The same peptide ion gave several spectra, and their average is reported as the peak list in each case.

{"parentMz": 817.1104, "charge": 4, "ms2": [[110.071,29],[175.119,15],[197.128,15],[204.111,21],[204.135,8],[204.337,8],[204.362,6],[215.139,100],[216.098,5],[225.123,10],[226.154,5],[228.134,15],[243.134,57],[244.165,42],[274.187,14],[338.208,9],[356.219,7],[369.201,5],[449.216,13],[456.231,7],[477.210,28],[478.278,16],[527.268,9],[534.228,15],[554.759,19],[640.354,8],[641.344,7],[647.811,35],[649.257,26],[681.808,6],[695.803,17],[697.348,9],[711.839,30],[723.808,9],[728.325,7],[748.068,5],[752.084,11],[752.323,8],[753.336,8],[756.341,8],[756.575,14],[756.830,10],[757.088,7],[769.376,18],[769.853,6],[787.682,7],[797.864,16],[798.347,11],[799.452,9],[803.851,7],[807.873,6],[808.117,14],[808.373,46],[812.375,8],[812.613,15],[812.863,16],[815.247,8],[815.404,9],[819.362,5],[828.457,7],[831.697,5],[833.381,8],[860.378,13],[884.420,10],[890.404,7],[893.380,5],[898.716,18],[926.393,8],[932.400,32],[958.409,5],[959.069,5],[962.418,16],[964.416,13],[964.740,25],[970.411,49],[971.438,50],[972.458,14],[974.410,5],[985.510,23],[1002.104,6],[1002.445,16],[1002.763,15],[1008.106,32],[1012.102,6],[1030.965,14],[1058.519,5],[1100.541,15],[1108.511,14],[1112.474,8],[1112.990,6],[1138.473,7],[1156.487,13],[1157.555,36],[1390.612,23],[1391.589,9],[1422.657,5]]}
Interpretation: EILN(deam)TDSMHYHGSNAGN(deam)GGTVHSDEIASHGR
Match confidence: confident
Alternatives: none
Elemental formula: C133H201N43O52S; Calculated mass: 3264.4126 Da; Intensity explained: 37%; Protein match: 1,4-alpha-glucan branching enzyme GlgB (glgB, P07762); Position in protein: 677-707; Protein's organism: Escherichia coli; Residues whose order the peaks leave open: E1-I2, S7-M8, H9-Y10, H11-S13, G16-N17, G18-V21, H22-S23, D24-E25
Fragment annotation:
mz,ion
215.139,a2
243.134,b2
932.400,y27³⁺
711.839,y14²⁺
110.071,immonium H
554.759,y10²⁺
898.716,y26³⁺
812.863,precursor-H2O⁴⁺ M+1
797.864,y16²⁺
812.613,precursor-H2O⁴⁺
534.228,b14³⁺
175.119,y1
1108.511,y10
756.575,y29⁴⁺
1030.965,y21²⁺
860.378,y25³⁺
884.420,y8
756.830,y29⁴⁺ M+1
225.123,b2-H2O
527.268,y5
338.208,b3-H2O
640.354,y6
756.341,b7-H2O
833.381,y17²⁺
356.219,b3
787.682,y23³⁺
890.404,y18²⁺
456.231,y4
757.088,y29⁴⁺ M+2
1012.102,b29³⁺
216.098,internal-GGT
369.201,y3

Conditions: The biological material was derived from Escherichia coli. Ions fragmented via HCD.